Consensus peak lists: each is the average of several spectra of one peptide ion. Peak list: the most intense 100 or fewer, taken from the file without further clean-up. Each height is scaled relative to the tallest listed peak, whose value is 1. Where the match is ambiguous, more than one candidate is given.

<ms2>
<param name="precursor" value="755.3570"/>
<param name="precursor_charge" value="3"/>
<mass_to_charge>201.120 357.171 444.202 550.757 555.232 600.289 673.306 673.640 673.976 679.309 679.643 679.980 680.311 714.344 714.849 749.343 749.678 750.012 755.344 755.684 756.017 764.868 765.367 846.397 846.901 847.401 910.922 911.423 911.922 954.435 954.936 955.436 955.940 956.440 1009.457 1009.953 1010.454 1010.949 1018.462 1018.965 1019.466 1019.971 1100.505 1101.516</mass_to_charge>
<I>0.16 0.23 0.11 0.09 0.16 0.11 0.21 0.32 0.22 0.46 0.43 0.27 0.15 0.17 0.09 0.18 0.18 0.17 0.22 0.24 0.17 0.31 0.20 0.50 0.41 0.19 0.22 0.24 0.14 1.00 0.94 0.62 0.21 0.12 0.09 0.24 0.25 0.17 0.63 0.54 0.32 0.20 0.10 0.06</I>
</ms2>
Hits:
1. DIQSEYTEVVSHVDEGSIEK, 90%
Backbone bonds with an ion: 8 of 19 | Residues the ladder does not order: D1-I2, E8-V9, S11-K20
Assignments: 201.120 [a2]; 357.171 [b3]; 444.202 [b4]; 550.757 [y10²⁺]; 555.232 [b5-H2O]; 600.289 [y11²⁺]; 679.309 [y18³⁺]; 679.643 [y18³⁺ 13C]; 679.980 [y18³⁺ 13C2]; 680.311 [y18³⁺ 13C3]; 714.344 [y13²⁺]; 714.849 [y13²⁺ 13C]; 749.343 [parent-H2O³⁺]; 749.678 [parent-H2O³⁺ 13C]; 750.012 [parent-H2O³⁺ 13C2]; 755.344 [parent³⁺]; 755.684 [parent³⁺ 13C]; 756.017 [parent³⁺ 13C2]; 764.868 [y14²⁺]; 765.367 [y14²⁺ 13C]; 846.397 [y15²⁺]; 846.901 [y15²⁺ 13C]; 847.401 [y15²⁺ 13C2]; 910.922 [y16²⁺]; 911.423 [y16²⁺ 13C]; 911.922 [y16²⁺ 13C2]; 954.435 [y17²⁺]; 954.936 [y17²⁺ 13C]; 955.436 [y17²⁺ 13C2]; 955.940 [y17²⁺ 13C3]; 1009.457 [y18-H2O²⁺]; 1009.953 [y18-NH3²⁺]; 1010.454 [y18-NH3²⁺ 13C]; 1010.949 [y18-NH3²⁺ 13C2]; 1018.462 [y18²⁺]; 1018.965 [y18²⁺ 13C]; 1019.466 [y18²⁺ 13C2]; 1019.971 [y18²⁺ 13C3]; 1100.505 [y10]; 1101.516 [y10 13C]

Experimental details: Source organism: Zea mays. Fragmented using CID.